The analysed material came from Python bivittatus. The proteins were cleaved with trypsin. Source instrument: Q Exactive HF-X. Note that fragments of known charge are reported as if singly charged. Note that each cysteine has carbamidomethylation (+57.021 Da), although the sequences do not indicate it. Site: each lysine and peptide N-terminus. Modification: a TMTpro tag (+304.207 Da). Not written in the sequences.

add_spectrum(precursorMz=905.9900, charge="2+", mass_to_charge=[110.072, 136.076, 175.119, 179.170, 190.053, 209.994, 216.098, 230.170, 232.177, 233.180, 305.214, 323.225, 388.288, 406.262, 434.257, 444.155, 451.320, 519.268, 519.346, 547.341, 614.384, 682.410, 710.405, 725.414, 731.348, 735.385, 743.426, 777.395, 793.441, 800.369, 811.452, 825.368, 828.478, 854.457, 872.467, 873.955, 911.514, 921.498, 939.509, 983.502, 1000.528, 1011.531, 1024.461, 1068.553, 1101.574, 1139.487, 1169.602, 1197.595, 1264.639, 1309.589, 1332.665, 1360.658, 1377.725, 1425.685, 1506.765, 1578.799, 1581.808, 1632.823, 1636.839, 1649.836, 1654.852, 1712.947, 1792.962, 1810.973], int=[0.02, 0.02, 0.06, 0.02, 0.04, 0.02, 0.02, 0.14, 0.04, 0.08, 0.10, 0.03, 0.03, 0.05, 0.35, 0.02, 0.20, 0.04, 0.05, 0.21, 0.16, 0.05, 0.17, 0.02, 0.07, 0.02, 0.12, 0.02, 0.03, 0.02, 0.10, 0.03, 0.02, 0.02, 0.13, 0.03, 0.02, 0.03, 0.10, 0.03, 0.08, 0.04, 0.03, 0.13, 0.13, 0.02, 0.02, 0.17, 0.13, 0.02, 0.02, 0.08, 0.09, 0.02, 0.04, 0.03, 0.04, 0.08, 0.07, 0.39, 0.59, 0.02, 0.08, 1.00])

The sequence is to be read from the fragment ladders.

The precursor sits at m/z 905.9900 with charge 2+, so the neutral mass is 1809.965 Da.

y series from the C-terminal end, starting value H2O + H+ (19.018):
y1 451.320: +432.302 = K(+304.21)
y2 614.384: +163.064 = Y
y3 743.426: +129.042 = E
y4 872.467: +129.041 = E
y5 1000.528: +128.061 = Q
y6 1101.574: +101.046 = T
y7 1264.639: +163.065 = Y
y8 1377.725: +113.086 = L/I
MH+ exceeds the last y ion by 433.25, corresponding to E with the terminal +304.21

b fragments, read from the N-terminus, starting with one proton (1.007):
b1 434.257: +433.250 = E with the terminal +304.21
b2 547.341: +113.084 = L/I
b3 710.405: +163.064 = Y
b4 811.452: +101.047 = T
b5 939.509: +128.057 = Q
b6 1068.553: +129.044 = E
b7 1197.595: +129.042 = E
b8 1360.658: +163.063 = Y
Spacing between the final b ion and MH+ minus water: 432.30 = K(+304.21)

Record: peptide EIYTQEEYK, matched; mass 1809.965 Da, calculated. Caveat: nothing in these steps tells L from I.

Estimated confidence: very high, 99%
Ions assigned: 136.076 -> imm. Y, 305.214 -> cleaved tag, 406.262 -> a1, 434.257 -> b1, 451.320 -> y1, 519.346 -> a2, 547.341 -> b2, 614.384 -> y2, 682.410 -> a3, 710.405 -> b3, 725.414 -> y3-H2O, 743.426 -> y3, 793.441 -> b4-H2O, 811.452 -> b4, 854.457 -> y4-H2O, 872.467 -> y4, 911.514 -> a5, 921.498 -> b5-H2O, 939.509 -> b5, 983.502 -> y5-NH3, 1000.528 -> y5, 1068.553 -> b6, 1101.574 -> y6, 1169.602 -> a7, 1197.595 -> b7, 1264.639 -> y7, 1332.665 -> a8, 1360.658 -> b8, 1377.725 -> y8, 1810.973 -> parent